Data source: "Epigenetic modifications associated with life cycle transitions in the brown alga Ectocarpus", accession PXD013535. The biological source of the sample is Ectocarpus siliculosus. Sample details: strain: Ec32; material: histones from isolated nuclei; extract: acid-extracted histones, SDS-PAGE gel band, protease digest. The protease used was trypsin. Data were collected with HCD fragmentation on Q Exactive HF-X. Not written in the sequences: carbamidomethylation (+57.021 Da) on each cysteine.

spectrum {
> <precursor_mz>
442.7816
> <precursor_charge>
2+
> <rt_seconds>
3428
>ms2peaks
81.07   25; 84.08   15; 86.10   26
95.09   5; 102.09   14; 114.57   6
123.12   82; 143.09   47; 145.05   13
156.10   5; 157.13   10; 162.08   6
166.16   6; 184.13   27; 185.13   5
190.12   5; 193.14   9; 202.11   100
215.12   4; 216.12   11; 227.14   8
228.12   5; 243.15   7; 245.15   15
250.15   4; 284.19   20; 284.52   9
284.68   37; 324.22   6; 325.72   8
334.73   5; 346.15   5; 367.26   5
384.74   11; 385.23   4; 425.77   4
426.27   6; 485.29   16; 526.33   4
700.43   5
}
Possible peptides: {"LADALLIR": "60%"}
Fragment ions: 86.10 (imm. L/I), 157.13 (a2), 185.13 (b2), 700.43 (y6)